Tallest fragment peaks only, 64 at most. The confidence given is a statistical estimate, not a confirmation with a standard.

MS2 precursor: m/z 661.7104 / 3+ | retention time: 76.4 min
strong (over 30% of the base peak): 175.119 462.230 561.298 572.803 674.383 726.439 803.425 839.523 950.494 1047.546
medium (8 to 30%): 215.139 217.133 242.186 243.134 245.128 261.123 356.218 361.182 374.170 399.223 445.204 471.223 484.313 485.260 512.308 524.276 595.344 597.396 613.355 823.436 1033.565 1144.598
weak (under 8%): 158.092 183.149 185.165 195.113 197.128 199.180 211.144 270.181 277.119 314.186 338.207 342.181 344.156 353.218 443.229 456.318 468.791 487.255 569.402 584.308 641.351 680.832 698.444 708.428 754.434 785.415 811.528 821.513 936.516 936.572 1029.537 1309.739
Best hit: LKELIELPPFEIVTGER
Probability: 99%
Chemical formula: C92H151N21O27; Monoisotopic mass: 1982.1088 Da; Error: +0.3 ppm; Explained intensity: 88%; Backbone bonds with an ion: 13 of 16; Source protein: C->U-editing enzyme APOBEC-2 (APOBEC2, Q9Y235); Protein positions: 30-46; Taxon: Homo sapiens; Order taken from the database: L1-K2, E3-L4, G15-E16
Peak assignments:
y1-NH3+: 158.09
y1+: 175.12
internal LP-CO: 183.15
internal PP: 195.11
internal LP: 211.14
internal EL-CO: 215.14
internal PF-CO: 217.13
b2+: 242.19
internal EL: 243.13
internal PF: 245.13
internal FE: 277.12
internal ELI-H2O: 338.21
internal PPF: 342.18
y3-NH3+: 344.16
b3-H2O+: 353.22
internal ELI: 356.22
y3+: 361.18
internal PFE: 374.17
y4-NH3+: 445.20
a4+: 456.32
y4+: 462.23
b8++: 468.79
internal PPFE: 471.22
b4+: 484.31
internal ELIE: 485.26
internal PFEI: 487.26
y9++: 524.28
y5+: 561.30
a5+: 569.40
y10++: 572.80
internal PPFEI: 584.31
b5+: 597.40
y6+: 674.38
a6+: 698.44
b6-H2O+: 708.43
b6+: 726.44
y7-H2O+: 785.42
y7+: 803.43
a7+: 811.53
b7-H2O+: 821.51
b7+: 839.52
b8+: 936.57
y8+: 950.49
y9-H2O+: 1029.54
y9+: 1047.55
y10+: 1144.60
b11+: 1309.74

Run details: Sample organism: Homo sapiens. Conditions of this sample: clinical group: histologically normal; time: fetal; material: heart; extract: SDS-PAGE gel protein fractionation; method: gel fractionation, LTQ Orbitrap Velos; fraction: 20. Digest: trypsin. The peptide ions were fragmented by HCD.